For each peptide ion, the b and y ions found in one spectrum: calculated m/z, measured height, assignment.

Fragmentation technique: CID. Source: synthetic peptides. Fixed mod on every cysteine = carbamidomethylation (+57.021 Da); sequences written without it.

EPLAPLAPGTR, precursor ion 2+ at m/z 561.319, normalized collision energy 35
175.119 1 y1+
227.103 1 b2+
276.167 1 y2+
307.685 1 y6++
333.188 1 y3+
340.187 1 b3+
356.211 27 y7++
391.730 4 y8++
411.224 7 b4+
430.241 44 y4+
448.272 2 y9++
496.798 1 y10++
501.278 23 y5+
508.277 1 b5+
614.362 3 y6+
621.361 1 b6+
692.398 1 b7+
711.415 100 y7+
782.452 4 y8+
846.472 1 b9+
895.536 1 y9+
947.520 1 b10+
992.589 1 y10+

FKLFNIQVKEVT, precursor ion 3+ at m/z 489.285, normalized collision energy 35
195.131 1 b3++
219.134 2 y2+
276.171 9 b2+
288.174 3 y5++
325.687 3 b5++
348.177 2 y3+
352.203 14 y6++
382.229 26 b6++
389.255 3 b3+
408.745 18 y7++
446.258 31 b7++
465.766 8 y8++
476.271 20 y4+
495.792 1 b8++
536.323 9 b4+
539.301 5 y9++
559.840 1 b9++
575.340 55 y5+
595.843 8 y10++
624.361 34 b10++
650.366 17 b5+
659.890 7 y11++
673.895 100 b11++
703.398 32 y6+
763.450 12 b6+
816.483 1 y7+
891.509 3 b7+
930.525 1 y8+
990.577 2 b8+
1118.672 1 b9+

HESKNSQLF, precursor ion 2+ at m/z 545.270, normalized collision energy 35
166.086 6 y1+
267.109 53 b2+
279.170 16 y2+
298.643 2 b5++
342.159 4 b6++
354.141 10 b3+
406.188 7 b7++
407.229 30 y3+
412.219 4 y7++
462.730 100 b8++
482.236 9 b4+
494.261 3 y4+
596.279 10 b5+
608.304 1 y5+
683.311 6 b6+
736.399 6 y6+
811.369 31 b7+
823.431 96 y7+
924.453 4 b8+
952.473 40 y8+